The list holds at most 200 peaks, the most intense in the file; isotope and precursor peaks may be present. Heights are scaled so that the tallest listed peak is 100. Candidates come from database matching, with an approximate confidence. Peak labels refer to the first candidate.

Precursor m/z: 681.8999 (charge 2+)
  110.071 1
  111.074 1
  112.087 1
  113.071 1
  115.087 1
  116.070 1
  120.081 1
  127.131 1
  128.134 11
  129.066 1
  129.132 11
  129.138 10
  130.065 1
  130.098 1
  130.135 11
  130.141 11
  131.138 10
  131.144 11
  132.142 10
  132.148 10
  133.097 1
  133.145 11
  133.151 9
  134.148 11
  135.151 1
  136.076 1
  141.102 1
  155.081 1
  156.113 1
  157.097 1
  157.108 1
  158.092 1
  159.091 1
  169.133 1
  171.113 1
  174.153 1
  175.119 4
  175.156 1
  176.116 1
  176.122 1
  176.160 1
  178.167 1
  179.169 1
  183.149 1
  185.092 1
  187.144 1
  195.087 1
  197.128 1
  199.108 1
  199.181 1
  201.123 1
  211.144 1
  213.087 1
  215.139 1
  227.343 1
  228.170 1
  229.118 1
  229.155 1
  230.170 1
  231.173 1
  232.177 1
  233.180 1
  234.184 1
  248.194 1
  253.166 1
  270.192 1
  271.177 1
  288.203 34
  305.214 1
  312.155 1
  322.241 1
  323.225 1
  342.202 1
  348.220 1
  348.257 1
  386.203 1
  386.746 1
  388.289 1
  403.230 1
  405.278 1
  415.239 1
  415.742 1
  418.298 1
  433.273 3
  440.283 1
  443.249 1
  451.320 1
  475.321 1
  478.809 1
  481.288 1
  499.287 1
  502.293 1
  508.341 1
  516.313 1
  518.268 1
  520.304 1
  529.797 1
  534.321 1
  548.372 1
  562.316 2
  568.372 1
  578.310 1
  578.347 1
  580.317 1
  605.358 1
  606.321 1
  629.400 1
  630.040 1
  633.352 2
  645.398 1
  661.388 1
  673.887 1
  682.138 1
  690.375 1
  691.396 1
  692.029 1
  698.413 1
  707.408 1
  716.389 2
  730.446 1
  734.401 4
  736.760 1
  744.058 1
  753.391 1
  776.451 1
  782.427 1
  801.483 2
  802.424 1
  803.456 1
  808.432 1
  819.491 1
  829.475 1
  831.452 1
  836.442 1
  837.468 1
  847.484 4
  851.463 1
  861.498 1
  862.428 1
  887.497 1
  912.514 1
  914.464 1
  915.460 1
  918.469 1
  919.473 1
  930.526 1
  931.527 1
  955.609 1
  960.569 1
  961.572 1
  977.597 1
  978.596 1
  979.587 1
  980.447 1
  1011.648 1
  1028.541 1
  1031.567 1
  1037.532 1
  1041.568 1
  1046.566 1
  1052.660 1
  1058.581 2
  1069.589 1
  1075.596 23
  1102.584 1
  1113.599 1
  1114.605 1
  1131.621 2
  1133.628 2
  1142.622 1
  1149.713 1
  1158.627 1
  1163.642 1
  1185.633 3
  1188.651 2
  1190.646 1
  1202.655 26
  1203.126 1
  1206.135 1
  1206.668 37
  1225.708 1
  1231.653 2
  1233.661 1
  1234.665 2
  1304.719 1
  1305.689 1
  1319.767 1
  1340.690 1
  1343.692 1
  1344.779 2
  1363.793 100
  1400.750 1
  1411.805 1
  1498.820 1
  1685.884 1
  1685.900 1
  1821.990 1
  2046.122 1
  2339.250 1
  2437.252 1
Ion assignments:
- y1, 175.119
- y2, 288.203
- y3, 403.230
- y4, 516.313
- y5, 629.400
- y6, 730.446
- y7, 801.483
- y8, 930.526
- b1, 433.273
- b2, 562.316
- b3, 633.352
- b4, 734.401
- b5, 847.484
- b6, 960.569
- b7, 1075.596
- y1-H2O, 157.108
- y1-NH3, 158.092
- y2-H2O, 270.192
- y2-NH3, 271.177
- y3-NH3, 386.203
- y4-NH3, 499.287
- y8-H2O, 912.514
- b4-H2O, 716.389
- b5-H2O, 829.475
- a1, 405.278
- a2, 534.321
- a3, 605.358
- a5, 819.491
- int. LLD, 342.202
- int. TLLD, 443.249
- immonium R-NH3, 112.087
- whole tag, 305.214
- reporter ion, 127.131
- reporter ion, 128.134
- reporter ion, 129.132
- reporter ion, 129.138
- reporter ion, 130.135
- reporter ion, 130.141
- reporter ion, 131.138
- reporter ion, 131.144
- reporter ion, 132.142
- reporter ion, 132.148
- reporter ion, 133.145
- reporter ion, 133.151
- reporter ion, 134.148
- reporter ion, 135.151
- y1 13C, 176.122
- b6 13C, 961.572
Candidates:
1) [+304.2071]-QEATLLDLR (0.99)
Mods: a TMTpro tag on the N-terminus
Formula: C53[13C]7H104N14[15N]2O19
Monoisotopic mass: 1361.7839 Da
Intensity explained: 50%
Bonds covered: 8 of 8
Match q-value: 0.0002

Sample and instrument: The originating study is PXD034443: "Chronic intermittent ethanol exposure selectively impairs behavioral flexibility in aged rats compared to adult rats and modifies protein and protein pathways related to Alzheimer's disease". This one is from Rattus norvegicus. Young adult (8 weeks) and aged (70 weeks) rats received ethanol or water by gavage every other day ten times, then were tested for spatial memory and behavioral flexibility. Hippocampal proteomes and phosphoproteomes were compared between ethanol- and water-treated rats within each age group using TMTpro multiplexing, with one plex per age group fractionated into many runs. Proteins were cut into peptides with trypsin. MS used: Q Exactive HF.